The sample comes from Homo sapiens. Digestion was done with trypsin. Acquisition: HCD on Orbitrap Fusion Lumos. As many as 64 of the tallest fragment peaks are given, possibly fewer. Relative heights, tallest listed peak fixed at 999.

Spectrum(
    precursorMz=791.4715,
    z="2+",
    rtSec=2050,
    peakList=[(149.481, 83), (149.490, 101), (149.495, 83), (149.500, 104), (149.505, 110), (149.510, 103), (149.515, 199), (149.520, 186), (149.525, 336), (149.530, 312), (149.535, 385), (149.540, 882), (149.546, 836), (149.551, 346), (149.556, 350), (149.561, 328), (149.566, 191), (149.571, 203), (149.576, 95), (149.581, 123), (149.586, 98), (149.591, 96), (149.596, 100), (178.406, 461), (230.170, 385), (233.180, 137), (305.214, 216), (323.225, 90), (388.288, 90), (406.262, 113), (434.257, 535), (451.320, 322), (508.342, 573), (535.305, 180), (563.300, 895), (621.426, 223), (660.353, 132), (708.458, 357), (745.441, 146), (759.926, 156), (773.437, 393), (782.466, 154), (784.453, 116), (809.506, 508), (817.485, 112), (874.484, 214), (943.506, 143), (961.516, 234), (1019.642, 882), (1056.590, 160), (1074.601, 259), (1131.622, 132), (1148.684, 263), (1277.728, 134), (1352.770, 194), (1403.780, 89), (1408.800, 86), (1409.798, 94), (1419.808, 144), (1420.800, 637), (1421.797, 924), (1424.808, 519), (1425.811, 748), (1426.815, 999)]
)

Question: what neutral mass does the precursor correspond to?
The calculation (m/z − 1.00728) × 2 returns 1580.928 Da.

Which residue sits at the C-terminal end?
Residue: lysine (K).

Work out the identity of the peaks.
* 451.320 = y1
* 508.342 = y2
* 621.426 = y3
* 708.458 = y4
* 809.506 = y5
* 1019.642 = y7
* 1148.684 = y8
* 434.257 = b1
* 563.300 = b2
* 660.353 = b3
* 773.437 = b4
* 874.484 = b5
* 961.516 = b6
* 1074.601 = b7
* 1131.622 = b8
* 943.506 = b6-18
* 1056.590 = b7-18
* 406.262 = a1
* 535.305 = a2
* 745.441 = a4
* 782.466 = precursor-18^2+
* 305.214 = intact tag

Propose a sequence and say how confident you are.
[TMTpro]-EEPITSLGK[TMTpro], near certain

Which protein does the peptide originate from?
SH2 domain-containing protein 4A (SH2D4A, Q9H788), residues 425 to 433.

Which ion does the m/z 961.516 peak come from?
m/z 961.516 is identified as b6, representing the first 6 residues (EEPITS), charge 1+.